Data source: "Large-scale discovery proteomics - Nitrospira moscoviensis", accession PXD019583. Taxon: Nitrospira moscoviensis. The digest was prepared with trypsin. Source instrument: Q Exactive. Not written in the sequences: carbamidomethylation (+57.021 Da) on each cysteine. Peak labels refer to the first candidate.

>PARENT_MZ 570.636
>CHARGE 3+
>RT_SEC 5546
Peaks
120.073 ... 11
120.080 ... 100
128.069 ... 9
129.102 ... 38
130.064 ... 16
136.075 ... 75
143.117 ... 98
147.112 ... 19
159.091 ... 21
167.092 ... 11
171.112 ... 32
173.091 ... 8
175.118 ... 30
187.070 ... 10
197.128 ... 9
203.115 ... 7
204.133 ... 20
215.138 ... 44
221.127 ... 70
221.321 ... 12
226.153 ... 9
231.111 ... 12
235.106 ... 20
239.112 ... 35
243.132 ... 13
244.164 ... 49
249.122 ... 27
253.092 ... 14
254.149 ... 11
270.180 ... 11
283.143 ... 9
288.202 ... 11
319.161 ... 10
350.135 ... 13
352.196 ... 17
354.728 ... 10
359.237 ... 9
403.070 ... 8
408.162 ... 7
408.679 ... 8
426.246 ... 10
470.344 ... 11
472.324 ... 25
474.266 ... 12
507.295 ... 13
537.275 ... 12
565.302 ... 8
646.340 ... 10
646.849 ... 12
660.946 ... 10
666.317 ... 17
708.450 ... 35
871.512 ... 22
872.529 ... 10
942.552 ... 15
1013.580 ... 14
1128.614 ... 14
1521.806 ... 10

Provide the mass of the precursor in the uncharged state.
1708.886 Da, found by subtracting 1.00728 from the m/z and multiplying the difference by 3.

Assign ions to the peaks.
175.118 (y_1 +R) | 288.202 (y_2 +L) | 359.237 (y_3 +A) | 472.324 (y_4 +L) | 708.450 (y_6 +HV) | 354.728 (y_6 2+) | 871.512 (y_7 +Y) | 942.552 (y_8 +A) | 1013.580 (y_9 +A) | 507.295 (y_9 2+) | 1128.614 (y_10 +D) | 646.340 (y_11 2+ +Y) | 171.112 (b_2 +GI) | 254.149 (b_3-H2O) | 143.117 (a_2) | 244.164 (a_3) | 187.070 (int. DA) | 197.128 (int. IT-H2O) | 215.138 (int. IT) | 221.127 (int. TF-CO) | 231.111 (int. TF-H2O) | 235.106 (int. AY) | 249.122 (int. TF) | 350.135 (int. YDA) | 120.080 (immonium F) | 136.075 (immonium Y)

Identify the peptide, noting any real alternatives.
GITFYDAAYHVLALR
Probability: 0.99
Close rivals: nothing close

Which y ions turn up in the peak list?
y1, y2, y3, y4, y6, y7, y8, y9, y10 and y11.

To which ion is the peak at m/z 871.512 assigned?
m/z 871.512 corresponds to y_7, i.e. the last 7 residues (YHVLALR), charge 1+.